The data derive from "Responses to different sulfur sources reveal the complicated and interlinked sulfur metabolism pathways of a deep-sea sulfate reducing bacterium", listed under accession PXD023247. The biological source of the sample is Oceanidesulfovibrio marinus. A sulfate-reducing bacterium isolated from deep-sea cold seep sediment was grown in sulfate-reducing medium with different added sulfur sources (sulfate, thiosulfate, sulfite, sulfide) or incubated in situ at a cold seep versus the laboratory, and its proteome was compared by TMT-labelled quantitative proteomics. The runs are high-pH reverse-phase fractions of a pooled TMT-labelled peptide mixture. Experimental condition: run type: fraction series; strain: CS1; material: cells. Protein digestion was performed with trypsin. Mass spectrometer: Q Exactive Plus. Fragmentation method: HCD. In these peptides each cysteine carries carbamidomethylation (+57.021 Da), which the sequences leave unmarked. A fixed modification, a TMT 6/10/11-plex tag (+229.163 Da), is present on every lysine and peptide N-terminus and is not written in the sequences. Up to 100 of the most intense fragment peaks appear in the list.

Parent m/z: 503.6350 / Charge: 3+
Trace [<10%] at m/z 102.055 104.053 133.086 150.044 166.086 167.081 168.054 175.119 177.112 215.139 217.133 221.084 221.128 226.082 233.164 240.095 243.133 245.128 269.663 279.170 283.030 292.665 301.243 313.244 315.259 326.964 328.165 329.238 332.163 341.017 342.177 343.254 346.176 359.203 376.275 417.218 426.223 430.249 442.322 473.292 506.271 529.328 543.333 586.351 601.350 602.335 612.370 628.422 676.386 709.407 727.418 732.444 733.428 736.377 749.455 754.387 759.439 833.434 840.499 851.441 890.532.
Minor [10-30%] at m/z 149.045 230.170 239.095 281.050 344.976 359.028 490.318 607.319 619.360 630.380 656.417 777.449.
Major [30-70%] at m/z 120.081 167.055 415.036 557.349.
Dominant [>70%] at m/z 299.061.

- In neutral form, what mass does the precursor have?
  1507.883 Da, obtained as 3 × (m/z − 1.00728).

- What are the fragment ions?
  376.28 (y1 +K), 490.32 (y2 +N), 619.36 (y3 +E), 732.44 (y4 +I), 343.25 (b1 +I), 529.33 (b2 +W), 630.38 (b3 +T), 777.45 (b4 +F), 890.53 (b5 +I), 473.29 (y2-NH3), 601.35 (y3-H2O), 602.34 (y3-NH3), 612.37 (b3-H2O), 759.44 (b4-H2O), 315.26 (a1), 749.46 (a4), 102.06 (immonium E), 120.08 (immonium F), 230.17 (whole tag)

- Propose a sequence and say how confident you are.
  {"IWTFIENK": "firm, 99%"}

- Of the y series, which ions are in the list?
  y1, y2, y3 and y4.